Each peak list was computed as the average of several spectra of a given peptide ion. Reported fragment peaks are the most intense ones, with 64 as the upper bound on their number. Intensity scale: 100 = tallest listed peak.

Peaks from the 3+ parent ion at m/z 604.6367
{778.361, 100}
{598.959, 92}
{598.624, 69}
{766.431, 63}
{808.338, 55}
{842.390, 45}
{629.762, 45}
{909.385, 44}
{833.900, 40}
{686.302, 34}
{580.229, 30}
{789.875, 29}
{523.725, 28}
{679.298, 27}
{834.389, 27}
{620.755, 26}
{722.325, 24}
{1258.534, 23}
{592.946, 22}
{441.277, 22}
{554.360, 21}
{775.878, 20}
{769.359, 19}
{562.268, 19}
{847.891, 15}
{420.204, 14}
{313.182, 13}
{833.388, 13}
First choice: KQLALPDHTEVC(+57.02)GESK (prob. 99%)
Modified residues: carbamidomethylation on C12
Monoisotopic mass: 1810.8883 Da
Order not shown by the fragments: L3-A4, P6-D7, G13-E14
What each peak is:
internal-QLA: 313.182
y4: 420.204
b4: 441.277
y9++: 523.725
b5: 554.360
y5: 580.229
parent-H2O+++: 598.624
parent-NH3+++: 598.959
y11-H2O++: 620.755
y11++: 629.762
y6: 679.298
y12++: 686.302
b7: 766.431
y14-H2O++: 769.359
y14++: 778.361
b14++: 789.875
y7: 808.338
b15++: 833.388
y15++: 842.390
y8: 909.385
y11: 1258.534

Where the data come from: The sample analysed here came from Zea mays. Fragmentation | CID.